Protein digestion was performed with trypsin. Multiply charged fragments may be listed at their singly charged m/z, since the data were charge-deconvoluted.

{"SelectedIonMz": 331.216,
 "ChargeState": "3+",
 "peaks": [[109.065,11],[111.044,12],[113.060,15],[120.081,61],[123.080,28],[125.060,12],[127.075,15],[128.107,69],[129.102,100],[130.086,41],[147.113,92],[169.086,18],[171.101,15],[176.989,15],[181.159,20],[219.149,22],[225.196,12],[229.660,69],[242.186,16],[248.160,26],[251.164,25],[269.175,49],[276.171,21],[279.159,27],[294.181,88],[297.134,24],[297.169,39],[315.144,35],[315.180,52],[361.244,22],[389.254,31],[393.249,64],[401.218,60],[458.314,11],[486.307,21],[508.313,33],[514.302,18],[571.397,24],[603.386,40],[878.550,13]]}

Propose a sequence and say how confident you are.
IKFPLVFK
Confidence: very high, 99%

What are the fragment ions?
imm F = 120.081 | y1-H2O = 129.102 | y1-NH3 = 130.086 | y1 = 147.113 | b2 = 242.186 | y2-H2O = 276.171 | y2 = 294.181 | b3 = 389.254 | y3 = 393.249 | a4 = 458.314 | b4 = 486.307 | y5 = 603.386 | y7 = 878.550

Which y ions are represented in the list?
y1, y2, y3, y5 and y7.

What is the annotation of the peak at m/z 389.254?
It is b3 at m/z 389.254: the first 3 residues (IKF), charge 1+.